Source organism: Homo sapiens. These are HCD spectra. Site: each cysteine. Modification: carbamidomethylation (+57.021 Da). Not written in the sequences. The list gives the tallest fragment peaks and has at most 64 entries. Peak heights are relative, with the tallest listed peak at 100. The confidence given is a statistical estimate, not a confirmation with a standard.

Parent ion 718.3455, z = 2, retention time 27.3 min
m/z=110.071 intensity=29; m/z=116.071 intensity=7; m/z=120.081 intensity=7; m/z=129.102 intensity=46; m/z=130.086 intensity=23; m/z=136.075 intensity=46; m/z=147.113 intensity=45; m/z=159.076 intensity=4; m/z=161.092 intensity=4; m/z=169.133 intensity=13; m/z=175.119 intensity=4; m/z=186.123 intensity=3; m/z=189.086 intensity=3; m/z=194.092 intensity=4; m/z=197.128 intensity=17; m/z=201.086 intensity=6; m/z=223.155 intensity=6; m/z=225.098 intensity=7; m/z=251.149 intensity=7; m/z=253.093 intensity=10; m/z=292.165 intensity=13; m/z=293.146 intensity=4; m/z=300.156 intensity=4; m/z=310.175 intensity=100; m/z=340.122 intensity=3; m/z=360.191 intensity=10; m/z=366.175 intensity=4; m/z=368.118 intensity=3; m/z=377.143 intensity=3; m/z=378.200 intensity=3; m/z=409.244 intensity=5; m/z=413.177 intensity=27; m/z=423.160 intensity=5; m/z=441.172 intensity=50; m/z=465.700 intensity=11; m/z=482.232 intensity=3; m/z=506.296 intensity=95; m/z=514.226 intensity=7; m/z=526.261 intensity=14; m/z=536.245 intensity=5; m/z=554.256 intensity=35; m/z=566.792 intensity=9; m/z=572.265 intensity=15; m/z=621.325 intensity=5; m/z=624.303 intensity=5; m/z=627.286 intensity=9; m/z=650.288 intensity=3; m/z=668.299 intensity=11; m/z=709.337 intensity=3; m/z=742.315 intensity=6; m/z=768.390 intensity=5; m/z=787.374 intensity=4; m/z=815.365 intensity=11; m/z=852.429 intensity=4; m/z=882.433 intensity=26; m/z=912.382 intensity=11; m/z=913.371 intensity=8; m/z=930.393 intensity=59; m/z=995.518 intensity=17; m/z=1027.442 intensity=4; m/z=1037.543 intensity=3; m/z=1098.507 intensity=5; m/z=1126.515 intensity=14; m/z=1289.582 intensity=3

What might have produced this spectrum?
TSDHINFDPVYK (99%)

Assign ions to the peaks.
310.18	y2
506.30	y4
930.39	b8
441.17	b4
129.10	y1-H2O
136.08	immonium Y
147.11	y1
554.26	b5
110.07	immonium H
413.18	a4
882.43	y7
130.09	y1-NH3
197.13	internal-PV
995.52	y8
526.26	a5
1126.52	b10
169.13	internal-PV-CO
292.17	y2-H2O
815.37	b7
912.38	b8-H2O
668.30	b6
465.70	b8^2
360.19	internal-PVY
253.09	internal-DH
566.79	y9^2
913.37	b8-NH3
120.08	immonium F
514.23	b9^2
251.15	internal-HI
225.10	internal-DH-CO
223.16	internal-HI-CO
768.39	y6
409.24	y3
621.33	y5
423.16	b4-H2O
536.25	b5-H2O
624.30	y10^2
1027.44	b9
366.18	internal-DHI
161.09	a2
293.15	y2-NH3
787.37	a7
340.12	internal-SDH
709.34	precursor-H2O^2
1289.58	b11
189.09	b2
650.29	b6-H2O
377.14	internal-NFD

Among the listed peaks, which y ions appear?
y1, y2, y3, y4, y5, y6, y7, y8, y9 and y10.

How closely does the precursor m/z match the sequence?
The theoretical m/z is 718.3462, which gives an error of -1.0 ppm.

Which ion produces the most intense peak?
The peak at m/z 310.175 is assigned to y2, which represents the last 2 residues (YK), charge 1+.

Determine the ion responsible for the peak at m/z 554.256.
The ion at m/z 554.256 is b5, corresponding to the first 5 residues (TSDHI), charge 1+.